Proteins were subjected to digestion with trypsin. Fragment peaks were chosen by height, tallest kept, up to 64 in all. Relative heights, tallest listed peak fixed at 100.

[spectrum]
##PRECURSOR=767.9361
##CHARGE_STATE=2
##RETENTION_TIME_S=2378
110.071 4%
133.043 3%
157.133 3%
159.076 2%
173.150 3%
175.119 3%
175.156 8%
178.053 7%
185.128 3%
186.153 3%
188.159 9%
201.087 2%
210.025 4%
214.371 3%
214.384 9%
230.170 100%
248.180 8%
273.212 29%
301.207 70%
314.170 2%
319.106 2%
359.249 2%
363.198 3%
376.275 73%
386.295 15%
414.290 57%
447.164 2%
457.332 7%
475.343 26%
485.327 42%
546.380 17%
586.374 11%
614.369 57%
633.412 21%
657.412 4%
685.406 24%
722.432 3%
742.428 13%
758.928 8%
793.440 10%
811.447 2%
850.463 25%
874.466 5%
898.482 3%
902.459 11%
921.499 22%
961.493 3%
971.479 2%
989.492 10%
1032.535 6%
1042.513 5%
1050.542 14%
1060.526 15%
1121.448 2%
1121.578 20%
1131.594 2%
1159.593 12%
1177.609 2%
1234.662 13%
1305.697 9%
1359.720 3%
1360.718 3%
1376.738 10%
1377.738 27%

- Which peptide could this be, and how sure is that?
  {"(tmt)-ALAEAGC(cam)SAVK(tmt)": "high"}

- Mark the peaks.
  376.275	y(1)
475.343	y(2)
546.380	y(3)
633.412	y(4)
793.440	y(5)
850.463	y(6)
921.499	y(7)
1050.542	y(8)
1121.578	y(9)
1234.662	y(10)
301.207	b(1)
414.290	b(2)
485.327	b(3)
614.369	b(4)
685.406	b(5)
742.428	b(6)
902.459	b(7)
989.492	b(8)
1060.526	b(9)
1159.593	b(10)
359.249	y(1)-NH3
1032.535	y(8)-H2O
971.479	b(8)-H2O
1042.513	b(9)-H2O
273.212	a(1)
386.295	a(2)
457.332	a(3)
586.374	a(4)
657.412	a(5)
874.466	a(7)
961.493	a(8)
1131.594	a(10)
758.928	prec-H2O²⁺
157.133	internal LA-CO
159.076	internal SA
185.128	internal LA
201.087	internal AE
314.170	internal LAE
319.106	internal C(cam)SA
133.043	immonium C(cam)
230.170	cleaved tag

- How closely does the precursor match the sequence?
  The theoretical m/z is 767.9368, which gives an error of -0.9 ppm.

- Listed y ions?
  y1, y2, y3, y4, y5, y6, y7, y8, y9 and y10.

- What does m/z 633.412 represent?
  For m/z 633.412, the assignment is y(4): the last 4 residues (SAVK), charge 1+.

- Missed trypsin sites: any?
  Zero.